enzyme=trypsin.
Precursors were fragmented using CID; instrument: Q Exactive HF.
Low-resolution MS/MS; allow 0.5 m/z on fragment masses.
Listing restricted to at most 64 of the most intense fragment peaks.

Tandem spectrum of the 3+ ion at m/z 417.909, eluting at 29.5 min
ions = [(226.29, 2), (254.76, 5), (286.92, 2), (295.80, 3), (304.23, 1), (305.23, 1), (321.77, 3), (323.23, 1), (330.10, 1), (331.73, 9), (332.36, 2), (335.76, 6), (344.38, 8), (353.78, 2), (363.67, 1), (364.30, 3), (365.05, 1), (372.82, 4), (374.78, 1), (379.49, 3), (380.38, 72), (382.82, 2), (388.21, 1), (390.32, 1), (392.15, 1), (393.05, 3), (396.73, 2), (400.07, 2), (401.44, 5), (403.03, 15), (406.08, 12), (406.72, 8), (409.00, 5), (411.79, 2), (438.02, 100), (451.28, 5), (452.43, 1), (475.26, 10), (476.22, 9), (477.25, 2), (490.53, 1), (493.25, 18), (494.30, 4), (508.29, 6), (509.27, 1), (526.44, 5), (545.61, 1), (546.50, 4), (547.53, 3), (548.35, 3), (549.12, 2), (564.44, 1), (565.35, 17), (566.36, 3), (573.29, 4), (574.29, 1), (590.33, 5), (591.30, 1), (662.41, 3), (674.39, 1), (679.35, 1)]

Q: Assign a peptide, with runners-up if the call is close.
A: QHLNPPGGK(+304.21) [very strong]

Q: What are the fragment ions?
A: 380.38 [y5++] | 493.25 [b4] | 565.35 [y3] | 475.26 [b4-H2O] | 331.73 [y4++] | 344.38 [b6++] | 508.29 [y2] | 590.33 [b5] | 451.28 [y1] | 573.29 [b5-NH3] | 494.30 [b4 13C] | 372.82 [b7++] | 548.35 [y3-NH3] | 662.41 [y4] | 295.80 [b5++] | 566.36 [y3 13C] | 452.43 [y1 13C] | 574.29 [b5-NH3 13C] | 591.30 [b5 13C] | 509.27 [y2 13C]

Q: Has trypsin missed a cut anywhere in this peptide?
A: No site was missed.